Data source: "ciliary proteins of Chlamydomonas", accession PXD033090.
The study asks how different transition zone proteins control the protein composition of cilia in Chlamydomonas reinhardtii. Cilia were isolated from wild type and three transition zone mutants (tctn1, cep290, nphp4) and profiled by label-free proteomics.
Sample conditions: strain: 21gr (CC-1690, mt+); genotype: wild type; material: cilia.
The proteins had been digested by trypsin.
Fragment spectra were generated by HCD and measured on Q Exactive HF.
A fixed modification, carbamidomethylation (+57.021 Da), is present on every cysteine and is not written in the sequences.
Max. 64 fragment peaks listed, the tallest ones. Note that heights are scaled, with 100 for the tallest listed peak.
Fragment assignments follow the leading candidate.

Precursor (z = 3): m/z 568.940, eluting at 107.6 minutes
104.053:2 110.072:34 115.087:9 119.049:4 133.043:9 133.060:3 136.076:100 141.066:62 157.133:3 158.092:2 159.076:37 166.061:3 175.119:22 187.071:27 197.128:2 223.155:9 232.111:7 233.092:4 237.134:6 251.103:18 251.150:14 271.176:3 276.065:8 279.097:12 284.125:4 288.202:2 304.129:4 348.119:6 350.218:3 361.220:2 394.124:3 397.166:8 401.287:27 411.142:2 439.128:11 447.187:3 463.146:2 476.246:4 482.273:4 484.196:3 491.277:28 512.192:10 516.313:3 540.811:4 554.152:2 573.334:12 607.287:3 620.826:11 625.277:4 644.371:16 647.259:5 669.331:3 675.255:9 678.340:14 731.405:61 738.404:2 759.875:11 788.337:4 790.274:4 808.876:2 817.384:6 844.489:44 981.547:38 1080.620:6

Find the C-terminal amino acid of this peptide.
Arginine, symbol R.

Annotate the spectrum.
175.119 = y1 +R, 288.202 = y2 +L, 401.287 = y3 +L, 516.313 = y4 +D, 573.334 = y5 +G, 644.371 = y6 +A, 731.405 = y7 +S, 844.489 = y8 +L, 981.547 = y9 +H, 491.277 = y9++, 1080.620 = y10 +V, 540.811 = y10++, 620.826 = y11++ +C, 678.340 = y12++ +D, 759.875 = y13++ +Y, 817.384 = y14++ +D, 187.071 = b2 +AD, 158.092 = y1-NH3, 271.176 = y2-NH3, 482.273 = y9-H2O++, 669.331 = y12-H2O++, 808.876 = y14-NH3++, 159.076 = a2, 223.155 = internal HL-CO, 237.134 = internal VH, 251.103 = internal DY-CO, 251.150 = internal HL, 276.065 = internal DC, 279.097 = internal DY, 350.218 = internal VHL, 394.124 = internal DYD, 397.166 = internal CVH, 439.128 = internal YDC, 512.192 = internal DCVH, 554.152 = internal DYDC, 110.072 = imm(H), 133.043 = imm(C(cam)), 136.076 = imm(Y)

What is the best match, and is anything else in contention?
ADYDCVHLSAGDLLR
Reliability: 99%

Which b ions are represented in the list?
b2.

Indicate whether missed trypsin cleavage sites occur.
None present.

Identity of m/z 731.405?
Peak at m/z 731.405, assigned y7: the last 7 residues (SAGDLLR), charge 1+.